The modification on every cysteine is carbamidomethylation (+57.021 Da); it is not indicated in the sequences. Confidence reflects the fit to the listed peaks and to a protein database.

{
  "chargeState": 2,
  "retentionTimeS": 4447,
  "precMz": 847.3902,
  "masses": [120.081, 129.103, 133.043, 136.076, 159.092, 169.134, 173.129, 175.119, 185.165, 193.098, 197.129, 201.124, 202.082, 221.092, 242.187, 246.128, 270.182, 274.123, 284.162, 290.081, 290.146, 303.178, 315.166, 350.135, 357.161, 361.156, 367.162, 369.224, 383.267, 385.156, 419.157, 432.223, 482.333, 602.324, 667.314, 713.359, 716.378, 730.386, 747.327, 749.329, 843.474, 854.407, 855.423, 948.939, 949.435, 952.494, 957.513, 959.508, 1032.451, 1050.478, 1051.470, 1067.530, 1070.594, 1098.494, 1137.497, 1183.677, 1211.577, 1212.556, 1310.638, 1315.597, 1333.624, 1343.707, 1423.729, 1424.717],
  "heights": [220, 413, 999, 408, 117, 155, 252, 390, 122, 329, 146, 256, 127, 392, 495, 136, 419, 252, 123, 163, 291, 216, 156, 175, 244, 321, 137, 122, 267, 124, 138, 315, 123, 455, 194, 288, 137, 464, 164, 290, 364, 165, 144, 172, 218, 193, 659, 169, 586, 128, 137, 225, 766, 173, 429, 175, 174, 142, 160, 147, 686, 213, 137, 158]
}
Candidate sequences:
1. SLCPVSW(+15.99)VSAWDDR - favoured
Precursor neutral mass: 1692.766 Da
Interpreted peaks:
- 133.04: immonium C(cam)
- 159.09: immonium W
- 173.13: a2
- 175.12: y1
- 201.12: b2
- 284.16: int PVS
- 290.15: y2
- 357.16: int CPV
- 361.16: b3
- 667.31: y11^2
- 747.33: y12^2
- 749.33: y6
- 1032.45: y8-H2O
- 1050.48: y8
- 1137.50: y9
- 1315.60: y11-H2O
- 1333.62: y11

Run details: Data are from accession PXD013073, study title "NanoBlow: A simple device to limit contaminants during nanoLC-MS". Sample organism: Mus musculus. Conditions of this sample: material: brain tryptic digest; dose: 100 ng peptide injected. Digestion was done with trypsin. Tandem mass spectra were obtained on Q Exactive by means of HCD fragmentation.